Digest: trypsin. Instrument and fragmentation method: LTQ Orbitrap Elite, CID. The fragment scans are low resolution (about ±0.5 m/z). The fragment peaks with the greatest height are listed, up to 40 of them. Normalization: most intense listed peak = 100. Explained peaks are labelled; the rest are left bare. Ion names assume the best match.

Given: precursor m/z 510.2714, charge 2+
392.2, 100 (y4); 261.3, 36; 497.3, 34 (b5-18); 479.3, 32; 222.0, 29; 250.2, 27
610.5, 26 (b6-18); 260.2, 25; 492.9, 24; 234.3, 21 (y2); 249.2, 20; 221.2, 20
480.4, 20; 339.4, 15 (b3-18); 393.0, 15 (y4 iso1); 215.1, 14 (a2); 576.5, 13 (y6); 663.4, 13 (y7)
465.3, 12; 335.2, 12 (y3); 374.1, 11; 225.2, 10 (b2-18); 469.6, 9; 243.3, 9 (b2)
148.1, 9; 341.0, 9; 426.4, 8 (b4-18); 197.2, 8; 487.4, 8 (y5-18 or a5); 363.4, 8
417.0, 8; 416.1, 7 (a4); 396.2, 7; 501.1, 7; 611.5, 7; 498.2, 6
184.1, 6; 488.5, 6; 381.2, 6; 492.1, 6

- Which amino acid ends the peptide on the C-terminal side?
  Lysine (K).

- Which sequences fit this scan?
  1) ELNSAIGTSK [99%]

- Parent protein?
  L-lactate dehydrogenase (Ldhal6b, Q8BVP2), residues 263 to 272.

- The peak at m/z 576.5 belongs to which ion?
  Assignment for m/z 576.5: y6, i.e. the last 6 residues (AIGTSK), charge 1+.

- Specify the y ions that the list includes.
  y2, y3, y4, y6 and y7.